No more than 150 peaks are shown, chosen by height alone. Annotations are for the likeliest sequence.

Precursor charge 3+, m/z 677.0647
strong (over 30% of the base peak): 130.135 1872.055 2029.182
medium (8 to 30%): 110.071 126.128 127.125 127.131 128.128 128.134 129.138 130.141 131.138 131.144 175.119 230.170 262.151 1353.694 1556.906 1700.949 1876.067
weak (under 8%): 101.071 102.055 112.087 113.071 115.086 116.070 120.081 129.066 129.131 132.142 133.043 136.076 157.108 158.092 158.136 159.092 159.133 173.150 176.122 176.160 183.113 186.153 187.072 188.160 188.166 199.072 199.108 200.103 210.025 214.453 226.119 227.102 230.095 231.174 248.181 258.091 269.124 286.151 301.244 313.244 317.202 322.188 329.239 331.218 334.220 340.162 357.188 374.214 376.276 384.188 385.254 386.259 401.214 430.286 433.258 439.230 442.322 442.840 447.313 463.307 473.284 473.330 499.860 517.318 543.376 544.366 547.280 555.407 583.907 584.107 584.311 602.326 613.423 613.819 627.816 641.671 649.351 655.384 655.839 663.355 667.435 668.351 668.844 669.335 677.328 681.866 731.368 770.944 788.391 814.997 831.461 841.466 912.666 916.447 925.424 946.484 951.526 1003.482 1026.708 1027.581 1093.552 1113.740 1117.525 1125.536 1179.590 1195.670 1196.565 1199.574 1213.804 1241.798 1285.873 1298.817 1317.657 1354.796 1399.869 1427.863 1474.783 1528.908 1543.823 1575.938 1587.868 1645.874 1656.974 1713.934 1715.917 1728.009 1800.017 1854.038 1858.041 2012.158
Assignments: 175.12 y1 +R | 374.21 y3 +AQ | 473.28 y4 +V | 602.33 y5 +E | 731.37 y6 +E | 788.39 y7 +G | 916.45 y8 +Q | 1003.48 y9 +S | 1117.53 y10 +N | 1474.78 y11 +K[TMT6plex] | 1587.87 y12 +L | 1700.95 y13 +I | 329.24 b1 +[TMT6plex]-V | 442.32 b2 +I | 555.41 b3 +L | 912.67 b4 +K[TMT6plex] | 1026.71 b5 +N | 1113.74 b6 +S | 1241.80 b7 +Q | 1298.82 b8 +G | 1427.86 b9 +E | 1556.91 b10 +E | 157.11 y1-H2O | 158.09 y1-NH3 | 286.15 y2-NH3 | 357.19 y3-NH3 | 584.31 y5-H2O | 301.24 a1 | 1213.80 a7 | 1399.87 a9 | 1528.91 a10 | 2029.18 prec | 101.07 Imm-Q | 102.06 Imm-E | 112.09 Imm-R-NH3 | 230.17 tag ion | 126.13 reporter | 127.13 reporter | 127.13 reporter | 128.13 reporter | 128.13 reporter | 129.13 reporter | 129.14 reporter | 130.14 reporter | 130.14 reporter | 131.14 reporter | 131.14 reporter | 132.14 reporter M+1 | 176.12 y1 M+1 | 231.17 tag ion M+1
Match: [TMT6plex]-VILK[TMT6plex]NSQGEEVAQR (0.99)
PTMs: a TMT 6/10/11-plex tag on the N-terminus and a TMT 6/10/11-plex tag on K4
Calculated mass: 2028.1733 Da
Source protein: Lamin-B1 (LMNB1, P20700)
Protein's organism: Homo sapiens
Measured neutral mass: 2028.172 Da
Residues whose order the peaks leave open: A12-Q13

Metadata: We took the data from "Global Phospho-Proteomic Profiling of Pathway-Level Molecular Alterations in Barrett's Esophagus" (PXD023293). The sample originates from Homo sapiens. Sample details: material: esophageal biopsy; multiplexed: Barrett's esophagus, paired adjacent normal and non-Barrett's control biopsies. enzyme=trypsin. Acquisition was done on Q Exactive HF-X. Note that fragments of known charge are reported as if singly charged.